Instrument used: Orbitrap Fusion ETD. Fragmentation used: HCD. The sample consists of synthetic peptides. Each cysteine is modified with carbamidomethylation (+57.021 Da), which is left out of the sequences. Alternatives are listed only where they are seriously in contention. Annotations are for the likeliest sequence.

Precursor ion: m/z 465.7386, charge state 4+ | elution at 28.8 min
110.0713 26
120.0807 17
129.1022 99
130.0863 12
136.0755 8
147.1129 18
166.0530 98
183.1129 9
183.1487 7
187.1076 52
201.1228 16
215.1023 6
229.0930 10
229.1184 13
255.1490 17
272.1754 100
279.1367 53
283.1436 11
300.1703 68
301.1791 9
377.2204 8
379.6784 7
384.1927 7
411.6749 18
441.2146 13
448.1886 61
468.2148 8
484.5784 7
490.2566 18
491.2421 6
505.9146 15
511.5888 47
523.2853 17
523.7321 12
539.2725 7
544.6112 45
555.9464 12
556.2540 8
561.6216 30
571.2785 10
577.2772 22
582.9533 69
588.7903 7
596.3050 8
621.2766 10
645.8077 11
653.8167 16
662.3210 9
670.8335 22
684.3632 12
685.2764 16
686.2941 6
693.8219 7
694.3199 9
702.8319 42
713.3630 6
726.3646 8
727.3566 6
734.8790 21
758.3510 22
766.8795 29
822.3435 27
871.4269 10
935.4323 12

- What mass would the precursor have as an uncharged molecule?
  Take the m/z, subtract 1.00728, multiply what remains by 4, and you get 1858.925 Da.

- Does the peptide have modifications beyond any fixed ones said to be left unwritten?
  Yes, it carries oxidation on M14.

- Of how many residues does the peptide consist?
  The peptide is 15 residues long.

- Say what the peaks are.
  147.11 = y1; 441.21 = y3; 685.28 = y5; 822.34 = y6; 411.67 = y6(2+); 935.43 = y7; 468.21 = y7(2+); 588.79 = y9(2+); 645.81 = y10(2+); 702.83 = y11(2+); 766.88 = y12(2+); 511.59 = y12(3+); 544.61 = y13(3+); 582.95 = y14(3+); 229.12 = b2; 684.36 = b6; 129.10 = y1-18; 130.09 = y1-17; 377.22 = y3-64; 758.35 = y6-64; 379.68 = y6-64(2+); 871.43 = y7-64; 523.73 = y8-17(2+); 670.83 = y11-64(2+); 693.82 = y11-18(2+); 694.32 = y11-17(2+); 734.88 = y12-64(2+); 201.12 = a2; 110.07 = immonium H; 120.08 = immonium F

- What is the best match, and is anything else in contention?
  IDVKNNLQIHEDFM[Oxidation]K [99%]

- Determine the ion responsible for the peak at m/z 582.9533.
  The annotation at m/z 582.9533 is y14(3+), which stands for the last 14 residues (DVKNNLQIHEDFMK), charge 3+.